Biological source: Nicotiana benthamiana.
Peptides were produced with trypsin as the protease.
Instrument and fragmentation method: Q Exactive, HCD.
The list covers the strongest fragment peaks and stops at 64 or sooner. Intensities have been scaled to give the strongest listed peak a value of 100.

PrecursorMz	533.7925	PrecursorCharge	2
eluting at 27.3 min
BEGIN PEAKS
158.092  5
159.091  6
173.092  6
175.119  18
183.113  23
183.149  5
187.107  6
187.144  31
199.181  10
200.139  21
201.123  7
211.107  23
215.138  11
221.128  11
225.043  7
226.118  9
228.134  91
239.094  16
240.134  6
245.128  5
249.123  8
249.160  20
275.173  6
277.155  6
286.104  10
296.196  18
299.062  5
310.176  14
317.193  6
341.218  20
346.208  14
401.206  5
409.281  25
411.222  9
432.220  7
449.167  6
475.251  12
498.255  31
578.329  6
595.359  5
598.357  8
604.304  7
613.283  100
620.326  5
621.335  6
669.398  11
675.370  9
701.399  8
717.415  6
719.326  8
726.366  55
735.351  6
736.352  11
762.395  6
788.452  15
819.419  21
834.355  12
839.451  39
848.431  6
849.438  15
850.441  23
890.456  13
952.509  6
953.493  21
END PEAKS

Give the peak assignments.
y2 +YK (310.176) | y3 +T (411.222) | y4 +S (498.255) | y5 +N[Deamidated] (613.283) | y6 +I (726.366) | y7 +L (839.451) | y8 +N (953.493) | b2 +LN (228.134) | b3 +L (341.218) | b2-NH3 (211.107) | a2 (200.139)

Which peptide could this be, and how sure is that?
LNLIN[Deamidated]STYK, probability 0.99